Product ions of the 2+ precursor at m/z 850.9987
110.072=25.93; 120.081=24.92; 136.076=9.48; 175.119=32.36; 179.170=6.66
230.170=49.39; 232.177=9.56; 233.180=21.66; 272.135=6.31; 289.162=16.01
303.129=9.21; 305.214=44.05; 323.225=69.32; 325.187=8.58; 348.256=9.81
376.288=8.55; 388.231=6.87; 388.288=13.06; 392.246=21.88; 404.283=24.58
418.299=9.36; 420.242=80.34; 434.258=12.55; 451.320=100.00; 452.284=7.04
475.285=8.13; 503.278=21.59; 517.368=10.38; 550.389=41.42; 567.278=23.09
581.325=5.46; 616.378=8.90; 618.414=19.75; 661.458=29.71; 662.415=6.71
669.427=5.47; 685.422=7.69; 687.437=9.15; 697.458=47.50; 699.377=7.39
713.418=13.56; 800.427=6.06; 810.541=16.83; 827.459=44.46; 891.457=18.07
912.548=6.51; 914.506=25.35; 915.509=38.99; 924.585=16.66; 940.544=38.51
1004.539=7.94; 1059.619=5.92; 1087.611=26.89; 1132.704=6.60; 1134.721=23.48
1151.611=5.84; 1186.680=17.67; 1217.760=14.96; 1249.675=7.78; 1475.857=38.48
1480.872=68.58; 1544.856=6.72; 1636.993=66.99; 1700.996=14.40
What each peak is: 451.320 [y1], 550.389 [y2], 697.458 [y3], 810.541 [y4], 924.585 [y5], 1134.721 [y7], 420.242 [b1], 567.278 [b2], 891.457 [b5], 1004.539 [b6], 1151.611 [b7], 1217.760 [y8-CH4SO], 503.278 [b2-CH4SO], 713.418 [b4-CH4SO], 827.459 [b5-CH4SO], 940.544 [b6-CH4SO], 1087.611 [b7-CH4SO], 1186.680 [b8-CH4SO], 392.246 [a1], 1700.996 [p], 325.187 [PLN internal], 120.081 [imm. F], 305.214 [cleaved tag]
Proposed sequence: [TMTpro]-DM[Oxidation]PLNIFVK[TMTpro] 99%
PTMs: a TMTpro tag on the N-terminus, oxidation on M2 and a TMTpro tag on K9; Calculated mass: 1699.9828 Da; Intensity explained: 47%; Bonds covered: 7 of 8; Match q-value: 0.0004; From protein: Protein furry homolog (FRY, Q5TBA9); Species: Homo sapiens; Order not fixed by the main ion series: P3-L4

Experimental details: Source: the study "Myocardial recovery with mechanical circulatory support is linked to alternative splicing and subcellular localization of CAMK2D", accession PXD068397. The sample was obtained from Homo sapiens. Digest: trypsin. Source instrument: Q Exactive HF-X. Note that fragments of known charge are reported as if singly charged.